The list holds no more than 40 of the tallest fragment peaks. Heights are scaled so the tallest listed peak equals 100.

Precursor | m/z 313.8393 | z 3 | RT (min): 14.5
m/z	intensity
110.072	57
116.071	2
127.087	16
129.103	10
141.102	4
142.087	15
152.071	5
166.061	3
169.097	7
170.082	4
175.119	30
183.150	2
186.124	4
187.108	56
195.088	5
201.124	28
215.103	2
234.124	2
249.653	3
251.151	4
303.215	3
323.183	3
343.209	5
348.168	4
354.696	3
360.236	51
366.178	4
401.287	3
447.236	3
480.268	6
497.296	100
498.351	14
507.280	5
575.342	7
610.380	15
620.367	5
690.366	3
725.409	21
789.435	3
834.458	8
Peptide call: DVDLHGKR, probability 99%
Formula: C39H66N14O13 | Calculated mass: 938.4934 Da | Error: +2.9 ppm | Cleavages seen: 6 of 7 | Precursor neutral mass: 938.496 Da
Explained peaks:
110.072	57	immonium H
116.071	2	?
127.087	16	?
129.103	10	?
141.102	4	?
142.087	15	?
152.071	5	?
166.061	3	?
169.097	7	?
170.082	4	?
175.119	30	y1
183.150	2	?
186.124	4	internal GK
187.108	56	a2
195.088	5	internal HG
201.124	28	?
215.103	2	b2
234.124	2	?
249.653	3	?
251.151	4	internal LH
303.215	3	y2
323.183	3	internal HGK
343.209	5	y3-17
348.168	4	?
354.696	3	y6-17^2
360.236	51	y3
366.178	4	internal DLH
401.287	3	?
447.236	3	?
480.268	6	y4-17
497.296	100	y4
498.351	14	?
507.280	5	?
575.342	7	?
610.380	15	y5
620.367	5	?
690.366	3	?
725.409	21	y6
789.435	3	?
834.458	8	?

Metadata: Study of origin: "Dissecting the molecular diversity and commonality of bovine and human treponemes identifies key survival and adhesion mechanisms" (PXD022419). The peptides result from digestion with trypsin. MS/MS acquired on Q Exactive.